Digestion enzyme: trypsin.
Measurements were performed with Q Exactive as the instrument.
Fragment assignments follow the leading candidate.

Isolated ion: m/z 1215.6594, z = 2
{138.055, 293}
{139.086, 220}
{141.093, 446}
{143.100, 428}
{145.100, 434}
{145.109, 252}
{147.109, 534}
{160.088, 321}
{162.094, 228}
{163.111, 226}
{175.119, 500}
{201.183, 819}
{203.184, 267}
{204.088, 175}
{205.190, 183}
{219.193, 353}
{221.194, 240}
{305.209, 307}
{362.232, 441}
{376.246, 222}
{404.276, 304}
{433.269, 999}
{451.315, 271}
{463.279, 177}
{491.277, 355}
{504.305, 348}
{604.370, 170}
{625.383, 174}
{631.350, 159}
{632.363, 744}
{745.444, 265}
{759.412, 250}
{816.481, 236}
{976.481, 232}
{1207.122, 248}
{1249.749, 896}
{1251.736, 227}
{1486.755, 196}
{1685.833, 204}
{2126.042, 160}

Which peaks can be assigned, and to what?
175.119: y1+
631.350: y6+
759.412: y7+
1486.755: y13+
1685.833: y15+
433.269: b1+
504.305: b2+
632.363: b3+
745.444: b4+
816.481: b5+
2126.042: b17-NH3+
604.370: a3+
1207.122: precursor-NH3++
305.209: cleaved tag

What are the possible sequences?
[iTRAQ8plex]-QAQLAQTLQQQEQASQGLR
Assignment confidence: 90%